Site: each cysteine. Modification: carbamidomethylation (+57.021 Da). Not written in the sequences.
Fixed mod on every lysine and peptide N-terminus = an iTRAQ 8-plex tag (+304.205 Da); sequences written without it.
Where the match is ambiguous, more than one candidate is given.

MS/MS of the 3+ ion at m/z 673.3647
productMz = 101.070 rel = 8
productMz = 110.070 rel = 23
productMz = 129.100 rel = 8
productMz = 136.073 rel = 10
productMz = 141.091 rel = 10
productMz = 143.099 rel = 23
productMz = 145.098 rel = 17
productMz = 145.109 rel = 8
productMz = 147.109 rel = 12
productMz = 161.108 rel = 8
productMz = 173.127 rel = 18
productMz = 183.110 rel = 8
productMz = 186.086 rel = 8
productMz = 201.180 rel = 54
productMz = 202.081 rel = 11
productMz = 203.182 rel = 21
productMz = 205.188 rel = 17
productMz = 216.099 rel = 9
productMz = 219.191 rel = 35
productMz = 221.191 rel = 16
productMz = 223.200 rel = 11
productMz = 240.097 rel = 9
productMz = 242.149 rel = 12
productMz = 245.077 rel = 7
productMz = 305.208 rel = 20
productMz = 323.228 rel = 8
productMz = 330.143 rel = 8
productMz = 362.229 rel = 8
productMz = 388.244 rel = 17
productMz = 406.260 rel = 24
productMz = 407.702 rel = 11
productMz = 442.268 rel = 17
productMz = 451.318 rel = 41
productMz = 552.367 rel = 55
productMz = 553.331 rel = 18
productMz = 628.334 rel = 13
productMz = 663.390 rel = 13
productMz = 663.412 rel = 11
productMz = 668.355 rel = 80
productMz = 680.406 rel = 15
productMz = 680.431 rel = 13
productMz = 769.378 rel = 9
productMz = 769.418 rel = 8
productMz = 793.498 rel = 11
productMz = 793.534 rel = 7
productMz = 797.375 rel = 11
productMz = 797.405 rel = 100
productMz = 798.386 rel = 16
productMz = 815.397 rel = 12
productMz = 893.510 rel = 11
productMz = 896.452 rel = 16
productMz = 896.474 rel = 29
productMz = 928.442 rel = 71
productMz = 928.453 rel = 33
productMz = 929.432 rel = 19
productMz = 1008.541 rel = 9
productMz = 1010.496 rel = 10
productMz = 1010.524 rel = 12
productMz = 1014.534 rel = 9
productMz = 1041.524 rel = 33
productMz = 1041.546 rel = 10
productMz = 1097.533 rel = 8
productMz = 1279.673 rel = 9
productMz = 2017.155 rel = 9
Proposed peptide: TFDEVNSQLQTK
Reliability: 99%
PTMs: only the fixed ones
Chemical formula: C74[13C]14H144N22[15N]2O29
Theoretical neutral mass: 2017.0941 Da
Precursor mass error: -10.8 ppm
Precursor neutral mass: 2017.072 Da
Ion assignments:
productMz = 101.070 rel = 8 label = immonium Q
productMz = 110.070 rel = 23 label = ?
productMz = 129.100 rel = 8 label = ?
productMz = 136.073 rel = 10 label = ?
productMz = 141.091 rel = 10 label = ?
productMz = 143.099 rel = 23 label = ?
productMz = 145.098 rel = 17 label = ?
productMz = 145.109 rel = 8 label = ?
productMz = 147.109 rel = 12 label = ?
productMz = 161.108 rel = 8 label = ?
productMz = 173.127 rel = 18 label = ?
productMz = 183.110 rel = 8 label = ?
productMz = 186.086 rel = 8 label = ?
productMz = 201.180 rel = 54 label = ?
productMz = 202.081 rel = 11 label = ?
productMz = 203.182 rel = 21 label = ?
productMz = 205.188 rel = 17 label = ?
productMz = 216.099 rel = 9 label = ?
productMz = 219.191 rel = 35 label = ?
productMz = 221.191 rel = 16 label = ?
productMz = 223.200 rel = 11 label = ?
productMz = 240.097 rel = 9 label = ?
productMz = 242.149 rel = 12 label = ?
productMz = 245.077 rel = 7 label = ?
productMz = 305.208 rel = 20 label = ?
productMz = 323.228 rel = 8 label = ?
productMz = 330.143 rel = 8 label = internal NSQ
productMz = 362.229 rel = 8 label = ?
productMz = 388.244 rel = 17 label = ?
productMz = 406.260 rel = 24 label = b(1)
productMz = 407.702 rel = 11 label = ?
productMz = 442.268 rel = 17 label = ?
productMz = 451.318 rel = 41 label = y(1)
productMz = 552.367 rel = 55 label = y(2)
productMz = 553.331 rel = 18 label = b(2)
productMz = 628.334 rel = 13 label = ?
productMz = 663.390 rel = 13 label = y(3)-NH3
productMz = 663.412 rel = 11 label = ?
productMz = 668.355 rel = 80 label = b(3)
productMz = 680.406 rel = 15 label = ?
productMz = 680.431 rel = 13 label = y(3)
productMz = 769.378 rel = 9 label = ?
productMz = 769.418 rel = 8 label = ?
productMz = 793.498 rel = 11 label = y(4)
productMz = 793.534 rel = 7 label = ?
productMz = 797.375 rel = 11 label = ?
productMz = 797.405 rel = 100 label = b(4)
productMz = 798.386 rel = 16 label = ?
productMz = 815.397 rel = 12 label = ?
productMz = 893.510 rel = 11 label = ?
productMz = 896.452 rel = 16 label = ?
productMz = 896.474 rel = 29 label = b(5)
productMz = 928.442 rel = 71 label = ?
productMz = 928.453 rel = 33 label = ?
productMz = 929.432 rel = 19 label = ?
productMz = 1008.541 rel = 9 label = ?
productMz = 1010.496 rel = 10 label = b(6)
productMz = 1010.524 rel = 12 label = ?
productMz = 1014.534 rel = 9 label = ?
productMz = 1041.524 rel = 33 label = ?
productMz = 1041.546 rel = 10 label = ?
productMz = 1097.533 rel = 8 label = b(7)
productMz = 1279.673 rel = 9 label = ?
productMz = 2017.155 rel = 9 label = ?

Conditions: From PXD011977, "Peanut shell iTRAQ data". Organism(s): Arachis hypogaea. Experimental condition: run type: fraction series; material: shell; extract: high-pH reversed-phase peptide fraction; itraq channels: mixed treatment conditions. The protease here was trypsin. Measurements were performed with TripleTOF 5600 as the instrument.